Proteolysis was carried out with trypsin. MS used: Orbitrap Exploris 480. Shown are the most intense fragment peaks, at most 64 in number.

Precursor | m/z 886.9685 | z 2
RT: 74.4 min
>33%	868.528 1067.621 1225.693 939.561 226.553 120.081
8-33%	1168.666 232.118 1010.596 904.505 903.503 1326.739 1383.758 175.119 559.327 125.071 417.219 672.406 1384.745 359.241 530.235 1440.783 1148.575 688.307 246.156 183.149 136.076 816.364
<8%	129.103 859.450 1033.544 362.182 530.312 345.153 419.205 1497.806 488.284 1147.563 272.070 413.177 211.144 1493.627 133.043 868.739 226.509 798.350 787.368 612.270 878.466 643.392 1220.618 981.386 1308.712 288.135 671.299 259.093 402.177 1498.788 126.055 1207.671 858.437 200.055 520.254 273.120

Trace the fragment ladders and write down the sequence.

The uncharged mass of the precursor at m/z 886.9685 (2+) is 1771.922 Da.

Stepping through the y ions from the C-terminus, beginning from water plus a proton (19.018):
y1 175.119: +156.101 = R
y2 246.156: +71.037 = A
y3 359.241: +113.085 = L/I
y4 488.284: +129.043 = E
y5 559.327: +71.043 = A
y6 672.406: +113.079 = L/I
y8 868.528: +196.122 = a mass that would fit P + V
y9 939.561: +71.033 = A
y10 1010.596: +71.035 = A
y11 1067.621: +57.025 = G
y12 1168.666: +101.045 = T
y13 1225.693: +57.027 = G
y14 1326.739: +101.046 = T
y15 1383.758: +57.019 = G
y16 1440.783: +57.025 = G
y17 1497.806: +57.023 = G
From the end of the y ladder to the whole peptide (MH+): 275.12 = a mass that would fit F + Q, or K + M(+15.99)

So far the sequence reads [gap 275.12]GGGTGTGAA[gap 196.122]LAELAR, with masses in place of the unread parts. Any L could be I.

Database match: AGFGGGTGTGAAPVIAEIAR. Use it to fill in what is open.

Gap 275.12 -> AGF (275.127)
Gap 196.122 -> PV (196.121)
Calculated mass 1771.922 Da; observed 1771.922 Da.

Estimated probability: 99%
Annotated peaks:
120.081,imm F
175.119,y1
246.156,y2
273.120,int(GGGT)
359.241,y3
488.284,y4
530.235,b7-H2O
559.327,y5
672.406,y6
688.307,b9-H2O
816.364,b11-H2O
868.528,y8
878.466,prec-NH3++
939.561,y9
1010.596,y10
1067.621,y11
1168.666,y12
1207.671,y13-H2O
1225.693,y13
1326.739,y14
1383.758,y15
1440.783,y16
1497.806,y17